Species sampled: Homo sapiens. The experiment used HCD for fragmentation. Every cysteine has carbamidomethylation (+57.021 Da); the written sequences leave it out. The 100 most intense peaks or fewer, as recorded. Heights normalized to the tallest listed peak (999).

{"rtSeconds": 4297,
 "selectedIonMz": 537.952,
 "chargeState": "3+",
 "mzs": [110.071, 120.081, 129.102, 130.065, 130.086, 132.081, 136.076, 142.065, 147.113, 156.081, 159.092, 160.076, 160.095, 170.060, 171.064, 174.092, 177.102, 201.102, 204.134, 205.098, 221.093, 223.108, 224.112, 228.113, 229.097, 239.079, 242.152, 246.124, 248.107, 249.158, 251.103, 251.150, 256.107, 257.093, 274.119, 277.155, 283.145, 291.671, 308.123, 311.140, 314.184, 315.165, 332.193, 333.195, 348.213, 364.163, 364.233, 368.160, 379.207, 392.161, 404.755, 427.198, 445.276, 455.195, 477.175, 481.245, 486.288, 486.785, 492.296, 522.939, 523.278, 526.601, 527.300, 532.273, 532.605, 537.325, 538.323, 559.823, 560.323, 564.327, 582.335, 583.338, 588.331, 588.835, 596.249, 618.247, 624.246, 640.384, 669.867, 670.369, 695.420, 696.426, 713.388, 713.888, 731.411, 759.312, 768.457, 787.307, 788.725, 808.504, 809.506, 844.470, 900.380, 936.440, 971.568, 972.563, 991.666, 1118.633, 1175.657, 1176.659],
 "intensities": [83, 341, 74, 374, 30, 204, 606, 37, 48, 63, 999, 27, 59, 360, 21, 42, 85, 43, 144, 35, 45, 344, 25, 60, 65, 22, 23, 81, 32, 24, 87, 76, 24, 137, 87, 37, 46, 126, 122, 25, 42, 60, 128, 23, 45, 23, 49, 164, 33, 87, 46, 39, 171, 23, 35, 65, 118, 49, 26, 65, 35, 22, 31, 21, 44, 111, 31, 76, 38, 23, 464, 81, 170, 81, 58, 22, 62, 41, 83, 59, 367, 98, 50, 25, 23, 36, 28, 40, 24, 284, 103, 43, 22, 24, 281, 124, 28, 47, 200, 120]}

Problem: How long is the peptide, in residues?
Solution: Residues: 13.

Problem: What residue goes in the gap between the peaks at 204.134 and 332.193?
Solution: For a gap of 128.059, the match is glutamine (Q), with residue mass 128.059.

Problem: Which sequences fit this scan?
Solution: WSYGFYLIHLQGK
Match probability: 99%
Also possible: n/a

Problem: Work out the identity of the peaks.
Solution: 147.11 is y1, 204.13 is y2, 332.19 is y3, 445.28 is y4, 582.34 is y5, 291.67 is y5^2+, 695.42 is y6, 348.21 is y6^2+, 808.50 is y7, 404.76 is y7^2+, 971.57 is y8, 486.29 is y8^2+, 1118.63 is y9, 559.82 is y9^2+, 1175.66 is y10, 588.33 is y10^2+, 669.87 is y11^2+, 274.12 is b2, 129.10 is y1-18, 130.09 is y1-17, 314.18 is y3-18, 315.17 is y3-17, 256.11 is b2-18, 246.12 is a2, 532.27 is p-17^3+, 177.10 is internal-GF-28, 205.10 is internal-GF, 221.09 is internal-YG, 223.11 is internal-SY-28, 242.15 is internal-LQ, 249.16 is internal-YL-28, 251.10 is internal-SY, 251.15 is internal-IH, 277.16 is internal-YL, 283.15 is internal-FY-28, 308.12 is internal-SYG, 311.14 is internal-FY, 364.23 is internal-LIH, 368.16 is internal-YGF, 379.21 is internal-HLQ, 455.20 is internal-SYGF, 481.25 is internal-GFYL, 492.30 is internal-IHLQ, 527.30 is internal-YLIH, 110.07 is immonium H, 120.08 is immonium F, 136.08 is immonium Y, 159.09 is immonium W, 160.10 is immonium W isotope, 224.11 is internal-SY-28 isotope, 333.20 is y3 isotope, 486.79 is y8^2+ isotope, 560.32 is y9^2+ isotope, 583.34 is y5 isotope, 588.84 is y10^2+ isotope, 670.37 is y11^2+ isotope, 696.43 is y6 isotope, 809.51 is y7 isotope, 972.56 is y8 isotope, 1176.66 is y10 isotope

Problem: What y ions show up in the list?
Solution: y1, y2, y3, y4, y5, y6, y7, y8, y9, y10 and y11.

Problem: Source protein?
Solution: Guanine nucleotide exchange factor VAV2 (VAV2, P52735), residues 475 to 487.

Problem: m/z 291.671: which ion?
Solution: m/z 291.671: y5^2+, the last 5 residues (HLQGK), charge 2+.

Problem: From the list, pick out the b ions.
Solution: b2.